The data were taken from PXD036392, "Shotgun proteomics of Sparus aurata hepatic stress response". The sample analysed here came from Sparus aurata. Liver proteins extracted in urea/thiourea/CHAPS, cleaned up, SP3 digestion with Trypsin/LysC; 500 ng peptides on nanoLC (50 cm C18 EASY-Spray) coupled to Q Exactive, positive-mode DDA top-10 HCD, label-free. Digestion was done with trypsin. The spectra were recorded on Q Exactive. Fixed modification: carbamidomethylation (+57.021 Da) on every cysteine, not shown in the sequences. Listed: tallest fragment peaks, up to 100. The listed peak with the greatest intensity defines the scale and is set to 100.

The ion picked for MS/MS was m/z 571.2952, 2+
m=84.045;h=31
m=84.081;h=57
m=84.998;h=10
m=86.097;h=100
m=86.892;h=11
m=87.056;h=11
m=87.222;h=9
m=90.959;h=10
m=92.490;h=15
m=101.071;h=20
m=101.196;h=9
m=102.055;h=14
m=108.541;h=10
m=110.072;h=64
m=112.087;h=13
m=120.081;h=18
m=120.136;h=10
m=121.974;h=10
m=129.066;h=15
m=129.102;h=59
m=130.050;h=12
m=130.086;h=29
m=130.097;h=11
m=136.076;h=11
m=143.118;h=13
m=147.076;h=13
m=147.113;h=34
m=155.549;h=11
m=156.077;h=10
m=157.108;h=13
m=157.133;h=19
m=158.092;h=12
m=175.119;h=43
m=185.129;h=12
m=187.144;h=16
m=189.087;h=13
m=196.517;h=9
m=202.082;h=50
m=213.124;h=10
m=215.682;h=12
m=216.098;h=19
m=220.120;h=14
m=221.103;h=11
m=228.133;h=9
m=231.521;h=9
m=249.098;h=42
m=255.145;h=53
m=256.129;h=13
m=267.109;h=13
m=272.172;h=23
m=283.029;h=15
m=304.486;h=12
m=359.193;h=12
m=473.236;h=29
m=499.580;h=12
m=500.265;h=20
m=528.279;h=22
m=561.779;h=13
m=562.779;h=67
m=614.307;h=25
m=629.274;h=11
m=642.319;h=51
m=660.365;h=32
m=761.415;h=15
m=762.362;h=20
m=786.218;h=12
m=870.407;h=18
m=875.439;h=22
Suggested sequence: RLEENPMPR 85%
Modified residues: none
Formula: C47H80N16O15S
Matched intensity: 36%
Bond coverage: 4 of 8
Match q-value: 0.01
Source protein: Peptidase M20 domain containing 1, tandem duplicate 2 (pm20d1.2, A0A671V7J0)
Protein's organism: Sparus aurata
Precursor neutral mass: 1140.576 Da
Stretches of unproven order: R1-E4, P6-M7
Interpreted peaks: 84.045 [imm E-H2O], 86.097 [imm L/I], 87.056 [imm N], 102.055 [imm E], 112.087 [imm R-NH3], 157.108 [y1-H2O+], 158.092 [y1-NH3+], 175.119 [y1+], 255.145 [y2-NH3+], 256.129 [b4-NH3++], 272.172 [y2+], 500.265 [y4+], 528.279 [b4+], 562.779 [prec-NH3++], 614.307 [y5+], 642.319 [b5+], 870.407 [b7+]